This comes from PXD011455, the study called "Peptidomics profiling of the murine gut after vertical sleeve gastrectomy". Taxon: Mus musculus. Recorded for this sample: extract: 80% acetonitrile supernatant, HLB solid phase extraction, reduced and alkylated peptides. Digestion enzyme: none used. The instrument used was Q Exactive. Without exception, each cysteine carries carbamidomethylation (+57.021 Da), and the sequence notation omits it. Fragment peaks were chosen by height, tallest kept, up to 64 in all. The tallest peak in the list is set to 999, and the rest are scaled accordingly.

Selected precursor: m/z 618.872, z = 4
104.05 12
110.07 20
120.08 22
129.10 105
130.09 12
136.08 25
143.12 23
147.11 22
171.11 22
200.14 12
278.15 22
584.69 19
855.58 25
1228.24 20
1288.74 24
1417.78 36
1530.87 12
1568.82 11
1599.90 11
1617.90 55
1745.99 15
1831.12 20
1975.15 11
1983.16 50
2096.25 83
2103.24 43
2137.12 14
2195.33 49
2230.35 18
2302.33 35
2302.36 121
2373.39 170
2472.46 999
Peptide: VAAKKTKKSLESINSRLQLVMK 0.99
Molecular formula: C108H198N32O31S; Theoretical neutral mass: 2471.4621 Da; Explained intensity: 90%; Cleavages seen: 13 of 21; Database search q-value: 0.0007; Protein's organism: Mus musculus; Measured neutral mass: 2471.459 Da; Residues the ladder does not order: A3-K4, T6-K7, S12-Q18
Assigned peaks: imm(M) = 104.05 | y1-H2O = 129.10 | y1-NH3 = 130.09 | a2 = 143.12 | y1 = 147.11 | b2 = 171.11 | y2 = 278.15 | b8 = 855.58 | y11 = 1288.74 | y12 = 1417.78 | y13 = 1530.87 | y14-H2O = 1599.90 | y14 = 1617.90 | y15 = 1745.99 | y17 = 1975.15 | b18 = 1983.16 | b19 = 2096.25 | y18 = 2103.24 | b20 = 2195.33 | y20 = 2302.36 | y21 = 2373.39 | precursor = 2472.46